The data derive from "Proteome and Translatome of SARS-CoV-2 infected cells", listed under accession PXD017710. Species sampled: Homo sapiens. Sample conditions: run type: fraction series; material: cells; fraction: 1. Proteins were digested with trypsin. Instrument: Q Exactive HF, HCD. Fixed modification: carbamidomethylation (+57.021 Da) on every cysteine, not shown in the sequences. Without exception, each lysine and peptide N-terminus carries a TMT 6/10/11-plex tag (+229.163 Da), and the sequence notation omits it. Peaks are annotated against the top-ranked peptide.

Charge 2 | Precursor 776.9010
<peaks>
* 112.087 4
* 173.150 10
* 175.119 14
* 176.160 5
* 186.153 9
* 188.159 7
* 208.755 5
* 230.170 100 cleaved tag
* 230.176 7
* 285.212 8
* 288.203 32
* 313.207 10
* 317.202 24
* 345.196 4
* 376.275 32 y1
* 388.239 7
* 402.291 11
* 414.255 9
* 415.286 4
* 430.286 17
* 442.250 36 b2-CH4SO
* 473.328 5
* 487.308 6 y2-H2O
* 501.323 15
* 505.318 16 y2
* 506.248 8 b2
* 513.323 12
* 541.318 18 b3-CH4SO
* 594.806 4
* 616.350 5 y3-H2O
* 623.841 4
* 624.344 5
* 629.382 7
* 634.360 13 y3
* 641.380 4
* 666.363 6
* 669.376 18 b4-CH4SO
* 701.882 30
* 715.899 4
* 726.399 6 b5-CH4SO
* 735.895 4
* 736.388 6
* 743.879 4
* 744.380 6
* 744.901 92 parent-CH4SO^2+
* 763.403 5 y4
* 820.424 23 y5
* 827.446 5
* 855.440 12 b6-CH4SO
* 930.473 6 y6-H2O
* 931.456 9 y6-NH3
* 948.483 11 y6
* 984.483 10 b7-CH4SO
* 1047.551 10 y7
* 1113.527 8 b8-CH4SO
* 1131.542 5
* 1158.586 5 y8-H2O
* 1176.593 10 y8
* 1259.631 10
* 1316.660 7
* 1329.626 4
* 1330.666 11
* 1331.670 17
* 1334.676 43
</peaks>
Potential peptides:
#1 M[Oxidation]EVQGEEEK: 99%
PTMs: oxidation on M1 | Calculated mass: 1551.7856 Da | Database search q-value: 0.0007 | Protein match: Peroxisomal membrane protein PEX14 (PEX14, O75381) | Species: Homo sapiens | Neutral mass: 1551.787 Da | Order taken from the database: none